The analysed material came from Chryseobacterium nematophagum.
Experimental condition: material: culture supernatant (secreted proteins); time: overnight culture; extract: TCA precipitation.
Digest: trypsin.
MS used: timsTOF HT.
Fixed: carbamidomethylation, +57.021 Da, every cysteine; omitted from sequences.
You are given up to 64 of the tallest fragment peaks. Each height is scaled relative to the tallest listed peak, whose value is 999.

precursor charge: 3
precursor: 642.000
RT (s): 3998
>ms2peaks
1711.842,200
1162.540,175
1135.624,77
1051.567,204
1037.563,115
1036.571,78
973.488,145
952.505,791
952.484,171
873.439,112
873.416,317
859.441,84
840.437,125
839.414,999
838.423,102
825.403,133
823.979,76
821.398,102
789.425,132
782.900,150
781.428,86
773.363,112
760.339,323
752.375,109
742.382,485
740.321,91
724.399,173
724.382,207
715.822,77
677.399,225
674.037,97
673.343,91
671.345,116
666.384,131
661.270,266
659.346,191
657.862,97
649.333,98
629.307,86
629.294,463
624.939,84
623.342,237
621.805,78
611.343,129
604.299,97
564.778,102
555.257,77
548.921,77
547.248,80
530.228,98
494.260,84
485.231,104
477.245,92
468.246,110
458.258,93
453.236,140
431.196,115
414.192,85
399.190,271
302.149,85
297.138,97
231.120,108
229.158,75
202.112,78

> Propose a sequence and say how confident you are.
VIMPTEAMVLN(+0.98)TFESIK - 0.99

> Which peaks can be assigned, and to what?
{"839.414": "y7", "952.505": "y8", "742.382": "b7", "629.294": "PTEAMV internal", "873.416": "b8", "399.190": "PTEA internal", "623.342": "y5", "724.382": "y6", "1051.567": "y9", "1711.842": "y15", "671.345": "b6", "431.196": "EAMV internal", "468.246": "y8-17^2", "821.398": "y7-18", "530.228": "PTEAM internal", "458.258": "y4-18"}